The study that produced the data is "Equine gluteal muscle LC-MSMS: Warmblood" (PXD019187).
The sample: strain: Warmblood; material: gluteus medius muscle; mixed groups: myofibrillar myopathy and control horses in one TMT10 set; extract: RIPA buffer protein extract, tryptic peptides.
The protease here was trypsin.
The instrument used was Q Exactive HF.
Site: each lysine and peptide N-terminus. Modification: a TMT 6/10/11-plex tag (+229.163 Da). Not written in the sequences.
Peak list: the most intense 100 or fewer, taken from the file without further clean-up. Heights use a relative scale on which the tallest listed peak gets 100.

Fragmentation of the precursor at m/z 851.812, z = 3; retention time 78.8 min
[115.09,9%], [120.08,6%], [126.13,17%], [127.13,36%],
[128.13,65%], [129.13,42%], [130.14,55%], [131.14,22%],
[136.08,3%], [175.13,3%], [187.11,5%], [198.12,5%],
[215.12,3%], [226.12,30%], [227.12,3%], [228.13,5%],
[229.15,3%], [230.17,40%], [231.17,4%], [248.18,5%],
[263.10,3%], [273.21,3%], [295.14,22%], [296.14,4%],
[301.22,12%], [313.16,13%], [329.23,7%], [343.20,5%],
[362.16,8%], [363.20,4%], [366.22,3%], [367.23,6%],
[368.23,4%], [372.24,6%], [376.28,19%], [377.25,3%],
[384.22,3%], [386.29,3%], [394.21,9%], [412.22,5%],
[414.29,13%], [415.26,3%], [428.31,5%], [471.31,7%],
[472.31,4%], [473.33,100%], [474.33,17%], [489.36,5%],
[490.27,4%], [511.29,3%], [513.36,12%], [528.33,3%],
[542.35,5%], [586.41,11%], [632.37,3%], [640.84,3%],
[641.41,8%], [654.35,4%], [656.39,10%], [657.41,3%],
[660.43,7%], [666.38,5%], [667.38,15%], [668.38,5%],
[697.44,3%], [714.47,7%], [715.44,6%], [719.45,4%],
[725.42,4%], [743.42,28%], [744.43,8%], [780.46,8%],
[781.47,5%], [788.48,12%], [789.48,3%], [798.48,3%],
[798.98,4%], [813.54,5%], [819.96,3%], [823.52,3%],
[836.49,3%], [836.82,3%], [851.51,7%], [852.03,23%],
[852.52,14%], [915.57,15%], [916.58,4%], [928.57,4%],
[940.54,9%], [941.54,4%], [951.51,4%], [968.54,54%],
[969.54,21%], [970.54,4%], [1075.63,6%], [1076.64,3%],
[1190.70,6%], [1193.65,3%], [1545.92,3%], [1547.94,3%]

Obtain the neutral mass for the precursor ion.
2552.414 Da; that is (m/z − 1.00728) times 3.

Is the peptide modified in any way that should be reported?
No.

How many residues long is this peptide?
Number of residues: 19.

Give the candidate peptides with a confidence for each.
VVNNSPQPQSVVFDVQIPK (confidence 0.99)

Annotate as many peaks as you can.
| m/z | ion |
|---|---|
| 120.08 | F immonium |
| 126.13 | reporter ion |
| 127.13 | reporter ion |
| 128.13 | reporter ion |
| 129.13 | reporter ion |
| 130.14 | reporter ion |
| 131.14 | reporter ion |
| 226.12 | internal PQ |
| 227.12 | internal PQ iso1 |
| 228.13 | internal VQ |
| 230.17 | intact tag |
| 263.10 | internal FD |
| 329.23 | b_1 |
| 376.28 | y_1 |
| 412.22 | internal PQSV |
| 428.31 | b_2 |
| 473.33 | y_2 |
| 474.33 | y_2 iso1 |
| 511.29 | internal PQSVV |
| 542.35 | b_3 |
| 586.41 | y_3 |
| 656.39 | b_4 |
| 697.44 | y_4-NH3 |
| 714.47 | y_4 |
| 725.42 | b_5-H2O |
| 743.42 | b_5 |
| 744.43 | b_5 iso1 |
| 813.54 | y_5 |
| 928.57 | y_6 |
| 940.54 | a_7 |
| 941.54 | a_7 iso1 |
| 951.51 | b_7-NH3 |
| 968.54 | b_7 |
| 969.54 | b_7 iso1 |
| 970.54 | b_7 iso2 |
| 1075.63 | y_7 |
| 1076.64 | y_7 iso1 |
| 1193.65 | b_9 |
Another precursor seems to contribute: ALVFQPVTELK [z=2] - b_2 414.29, y_2 489.36, b_3 513.36, b_4 660.43, y_4 719.45, b_5 788.48, y_6 915.57, y_8 1190.70